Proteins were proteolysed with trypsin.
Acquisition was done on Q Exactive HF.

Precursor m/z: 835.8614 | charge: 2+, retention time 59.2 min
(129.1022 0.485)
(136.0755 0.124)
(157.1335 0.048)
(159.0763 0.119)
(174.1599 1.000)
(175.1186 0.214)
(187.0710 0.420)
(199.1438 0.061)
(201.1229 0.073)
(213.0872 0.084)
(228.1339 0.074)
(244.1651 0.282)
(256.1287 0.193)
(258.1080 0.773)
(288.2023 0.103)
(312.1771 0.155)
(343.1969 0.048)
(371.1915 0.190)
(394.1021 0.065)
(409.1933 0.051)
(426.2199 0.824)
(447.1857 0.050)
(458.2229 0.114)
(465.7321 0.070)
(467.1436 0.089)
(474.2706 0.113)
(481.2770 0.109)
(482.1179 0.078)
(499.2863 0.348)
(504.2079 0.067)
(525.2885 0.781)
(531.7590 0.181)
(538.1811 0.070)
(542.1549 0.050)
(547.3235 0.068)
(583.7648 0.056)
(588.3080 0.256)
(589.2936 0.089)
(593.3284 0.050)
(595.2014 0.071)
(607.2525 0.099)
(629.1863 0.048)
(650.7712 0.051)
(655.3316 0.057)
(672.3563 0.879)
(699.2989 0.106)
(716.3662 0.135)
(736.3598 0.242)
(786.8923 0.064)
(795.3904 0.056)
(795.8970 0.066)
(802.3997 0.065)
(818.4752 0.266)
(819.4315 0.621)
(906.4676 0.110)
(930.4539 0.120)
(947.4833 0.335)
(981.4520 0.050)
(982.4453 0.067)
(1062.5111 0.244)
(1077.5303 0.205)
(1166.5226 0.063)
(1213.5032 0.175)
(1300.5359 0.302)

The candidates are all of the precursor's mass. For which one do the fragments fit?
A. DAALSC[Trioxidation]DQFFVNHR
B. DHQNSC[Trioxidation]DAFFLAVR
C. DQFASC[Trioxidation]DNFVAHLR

It's A: DAALSC[Trioxidation]DQFFVNHR. The counts of b and y ions that match are 17 for A, 1 for B and 2 for C.

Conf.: 90%
Fragment annotation:
159.0763	a2
175.1186	y1
187.0710	b2
201.1229	internal LS
258.1080	b3
312.1771	y2
343.1969	a4
371.1915	b4
409.1933	y3-NH3
426.2199	y3
458.2229	b5
465.7321	y7-NH3^2
467.1436	internal LSC[Trioxidation]D
482.1179	internal SC[Trioxidation]DQ
525.2885	y4
531.7590	y8^2
542.1549	internal C[Trioxidation]DQF
607.2525	y9^2
650.7712	y10^2
655.3316	y5-NH3
672.3563	y5
802.3997	y6-NH3
819.4315	y6
930.4539	y7-NH3
947.4833	y7
1062.5111	y8
1213.5032	y9
1300.5359	y10